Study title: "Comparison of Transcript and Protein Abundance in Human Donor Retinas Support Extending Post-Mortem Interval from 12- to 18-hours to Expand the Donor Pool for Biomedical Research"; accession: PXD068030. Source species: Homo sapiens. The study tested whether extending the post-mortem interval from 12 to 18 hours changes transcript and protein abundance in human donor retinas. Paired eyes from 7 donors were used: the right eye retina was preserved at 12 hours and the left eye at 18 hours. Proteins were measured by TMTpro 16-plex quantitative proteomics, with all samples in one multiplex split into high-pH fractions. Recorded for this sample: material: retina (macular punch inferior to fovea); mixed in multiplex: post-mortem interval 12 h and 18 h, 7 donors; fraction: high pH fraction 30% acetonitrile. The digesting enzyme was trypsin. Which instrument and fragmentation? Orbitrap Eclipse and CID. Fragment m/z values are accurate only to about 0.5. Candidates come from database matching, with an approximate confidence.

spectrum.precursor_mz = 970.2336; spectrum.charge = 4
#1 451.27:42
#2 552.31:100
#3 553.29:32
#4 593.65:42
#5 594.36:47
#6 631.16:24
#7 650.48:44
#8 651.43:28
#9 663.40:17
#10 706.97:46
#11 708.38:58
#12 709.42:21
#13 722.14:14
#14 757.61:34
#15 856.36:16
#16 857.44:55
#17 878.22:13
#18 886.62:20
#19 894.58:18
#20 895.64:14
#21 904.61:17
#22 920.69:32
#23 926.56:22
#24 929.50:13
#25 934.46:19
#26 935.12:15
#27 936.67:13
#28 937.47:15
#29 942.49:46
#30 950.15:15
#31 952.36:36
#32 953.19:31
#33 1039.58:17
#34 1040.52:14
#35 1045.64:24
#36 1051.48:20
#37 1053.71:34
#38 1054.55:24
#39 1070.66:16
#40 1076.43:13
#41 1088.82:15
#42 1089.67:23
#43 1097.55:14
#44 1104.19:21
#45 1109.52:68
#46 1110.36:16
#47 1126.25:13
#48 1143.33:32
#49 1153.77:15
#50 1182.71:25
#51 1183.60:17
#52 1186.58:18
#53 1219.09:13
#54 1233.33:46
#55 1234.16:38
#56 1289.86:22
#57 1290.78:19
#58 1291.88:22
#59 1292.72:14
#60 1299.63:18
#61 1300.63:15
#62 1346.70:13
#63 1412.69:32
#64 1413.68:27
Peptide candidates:
1. [+304.2071]-SGTIFDNFLITNDEAYAEEFGNETWGVTK[+304.2071] picked at isotope +1 (prob. 0.80)
2. [+304.2071]-SGTIFDNFLITNDEAYAEEFGN[+0.9840]ETWGVTK[+304.2071] (prob. 0.05)
The extra dalton could be deamidation or an isotope peak.
Source protein: Calreticulin (CALR, P27797) | Residues: 323-351 | Protein's organism: Homo sapiens | Observed mass: 3876.905 Da (M+1 peak)
Peak identities, taking the likeliest candidate: 451.27 is y1 | 552.31 is y2 | 553.29 is y2 M+1 | 651.43 is y3 | 663.40 is b4 | 708.38 is y4 | 709.42 is y4 M+1 | 886.62 is y13^2 | 894.58 is y5 | 936.67 is b14^2 | 1039.58 is b7 | 1040.52 is b7 M+1 | 1053.71 is b16^2 | 1153.77 is b18^2 | 1182.71 is y18^2 | 1186.58 is b8 | 1233.33 is y19^2 | 1289.86 is y20^2 | 1291.88 is b20^2 | 1299.63 is b9 | 1300.63 is b9 M+1 | 1412.69 is b10 | 1413.68 is b10 M+1